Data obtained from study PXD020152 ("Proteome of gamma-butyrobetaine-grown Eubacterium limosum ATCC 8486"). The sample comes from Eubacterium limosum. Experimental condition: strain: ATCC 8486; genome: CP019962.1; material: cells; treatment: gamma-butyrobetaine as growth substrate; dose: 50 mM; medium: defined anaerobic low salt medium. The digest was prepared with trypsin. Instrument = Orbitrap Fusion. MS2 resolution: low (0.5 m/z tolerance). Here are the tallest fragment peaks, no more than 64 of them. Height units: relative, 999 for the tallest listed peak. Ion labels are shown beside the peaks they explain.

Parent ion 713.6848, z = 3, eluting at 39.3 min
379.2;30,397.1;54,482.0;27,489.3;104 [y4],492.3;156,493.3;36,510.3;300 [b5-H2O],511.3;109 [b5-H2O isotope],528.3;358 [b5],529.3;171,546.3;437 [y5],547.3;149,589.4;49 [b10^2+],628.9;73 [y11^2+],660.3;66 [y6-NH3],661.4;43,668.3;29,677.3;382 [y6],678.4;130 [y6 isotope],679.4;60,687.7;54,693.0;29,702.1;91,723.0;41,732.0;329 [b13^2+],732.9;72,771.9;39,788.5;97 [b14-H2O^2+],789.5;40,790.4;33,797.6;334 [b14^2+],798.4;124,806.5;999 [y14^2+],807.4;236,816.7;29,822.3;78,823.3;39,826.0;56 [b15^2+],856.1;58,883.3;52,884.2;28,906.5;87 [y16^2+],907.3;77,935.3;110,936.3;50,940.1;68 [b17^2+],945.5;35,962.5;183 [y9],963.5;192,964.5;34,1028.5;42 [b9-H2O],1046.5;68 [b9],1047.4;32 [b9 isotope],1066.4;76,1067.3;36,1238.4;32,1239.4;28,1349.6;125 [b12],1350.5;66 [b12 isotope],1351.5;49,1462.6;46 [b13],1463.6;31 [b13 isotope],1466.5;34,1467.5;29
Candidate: LTITVPEEYMGDIMGDLNK
Match confidence: 99%
Mods: none | Chemical formula: C93H151N21O32S2 | Theoretical neutral mass: 2138.0275 Da | Share of listed intensity explained: 64% | Order not fixed by the main ion series: L1-I3, T4-V5, P6-E8, G11-D12, D16-L17, N18-K19